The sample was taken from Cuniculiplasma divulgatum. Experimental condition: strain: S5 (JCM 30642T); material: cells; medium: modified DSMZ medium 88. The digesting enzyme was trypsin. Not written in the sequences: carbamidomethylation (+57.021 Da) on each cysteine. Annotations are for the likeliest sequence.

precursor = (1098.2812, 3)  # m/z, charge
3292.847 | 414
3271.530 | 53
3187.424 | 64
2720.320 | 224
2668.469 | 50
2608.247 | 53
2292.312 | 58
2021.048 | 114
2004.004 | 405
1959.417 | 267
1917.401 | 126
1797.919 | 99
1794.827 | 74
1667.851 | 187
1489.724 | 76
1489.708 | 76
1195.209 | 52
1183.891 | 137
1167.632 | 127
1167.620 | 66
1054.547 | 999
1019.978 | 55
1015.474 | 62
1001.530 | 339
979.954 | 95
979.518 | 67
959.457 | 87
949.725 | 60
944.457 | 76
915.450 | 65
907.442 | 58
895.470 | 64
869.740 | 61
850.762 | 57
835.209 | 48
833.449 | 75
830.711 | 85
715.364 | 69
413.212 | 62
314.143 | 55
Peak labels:
y(11): 1001.530
y(29): 2668.469
b(24): 2292.312
b(25)^2+: 1195.209
b(11)-NH3: 1054.547
parent: 3292.847
Top candidate: IIGIDLGTSNSAAAVVISGKPTIIPSAEGISVGGK
Match probability: 0.60
Next best: none of these (confidence 0.40)